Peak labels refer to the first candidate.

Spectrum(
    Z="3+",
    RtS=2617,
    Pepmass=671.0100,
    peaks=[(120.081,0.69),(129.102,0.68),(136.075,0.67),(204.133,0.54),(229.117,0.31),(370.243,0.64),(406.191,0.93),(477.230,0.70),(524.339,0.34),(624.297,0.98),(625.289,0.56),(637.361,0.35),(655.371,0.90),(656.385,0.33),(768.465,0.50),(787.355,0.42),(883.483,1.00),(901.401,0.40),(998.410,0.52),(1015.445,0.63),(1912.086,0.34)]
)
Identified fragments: 883.483 (b8); 624.297 (y6); 406.191 (y4); 655.371 (b6); 477.230 (y5); 120.081 (b2-H2O 2+); 129.102 (y1-H2O); 136.075 (imm. Y); 370.243 (b3); 1015.445 (y9); 204.133 (y2); 998.410 (y9-NH3); 768.465 (b7); 787.355 (y7); 901.401 (y8); 637.361 (b6-H2O); 229.117 (internal ID)
Proposed peptide: KQLPSTIDLNNYFASDGK, 99%
PTMs: none | Matched intensity: 87% | Backbone bonds with an ion: 11 of 17 | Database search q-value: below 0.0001 | Precursor neutral mass: 2010.008 Da | Order not shown by the fragments: K1-L3, P4-T6, S15-D16, G17-K18

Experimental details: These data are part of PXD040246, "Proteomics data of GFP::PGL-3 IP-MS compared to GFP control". Species of origin: Caenorhabditis elegans. Recorded for this sample: material: embryos; treatment: heat stress (26 °C); extract: GFP-Trap immunoprecipitation. Digestion was done with trypsin. Mass spectrometer Orbitrap Exploris 480, fragmentation HCD.